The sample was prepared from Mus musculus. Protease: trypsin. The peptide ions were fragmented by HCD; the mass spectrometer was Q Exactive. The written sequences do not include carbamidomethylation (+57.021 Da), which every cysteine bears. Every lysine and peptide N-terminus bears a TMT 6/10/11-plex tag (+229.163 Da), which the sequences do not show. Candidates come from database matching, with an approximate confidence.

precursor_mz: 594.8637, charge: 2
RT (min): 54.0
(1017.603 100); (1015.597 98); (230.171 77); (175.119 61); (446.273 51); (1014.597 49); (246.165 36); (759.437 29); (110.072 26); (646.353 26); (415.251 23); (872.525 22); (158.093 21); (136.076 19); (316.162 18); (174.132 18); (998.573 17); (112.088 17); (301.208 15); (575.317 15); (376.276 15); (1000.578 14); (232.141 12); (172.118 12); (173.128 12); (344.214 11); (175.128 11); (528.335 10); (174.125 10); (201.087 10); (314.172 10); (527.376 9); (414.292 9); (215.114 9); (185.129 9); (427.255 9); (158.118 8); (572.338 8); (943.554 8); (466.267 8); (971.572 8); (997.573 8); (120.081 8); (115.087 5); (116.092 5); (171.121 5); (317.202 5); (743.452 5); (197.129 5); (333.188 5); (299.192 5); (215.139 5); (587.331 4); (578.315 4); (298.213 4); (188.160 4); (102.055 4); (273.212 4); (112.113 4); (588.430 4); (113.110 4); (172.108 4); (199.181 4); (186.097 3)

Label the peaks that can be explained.
y(1) at 175.119; y(2) at 232.141; y(3) at 333.188; y(4) at 446.273; y(5) at 575.317; y(6) at 646.353; y(7) at 759.437; y(8) at 872.525; b(1) at 317.202; b(5) at 743.452; b(8) at 1014.597; y(1)-NH3 at 158.093; y(2)-NH3 at 215.114; y(3)-NH3 at 316.162; ILA internal at 298.213; LAE internal at 314.172; ILAE internal at 427.255; E immonium at 102.055; R-NH3 immonium at 112.088; intact tag at 230.171

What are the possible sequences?
SILAELTGR, probability 99%

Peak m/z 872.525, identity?
The peak at m/z 872.525 belongs to y(8), i.e. the last 8 residues (ILAELTGR), charge 1+.

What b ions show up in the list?
b1, b5 and b8.

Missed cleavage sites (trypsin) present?
Missed sites: 0.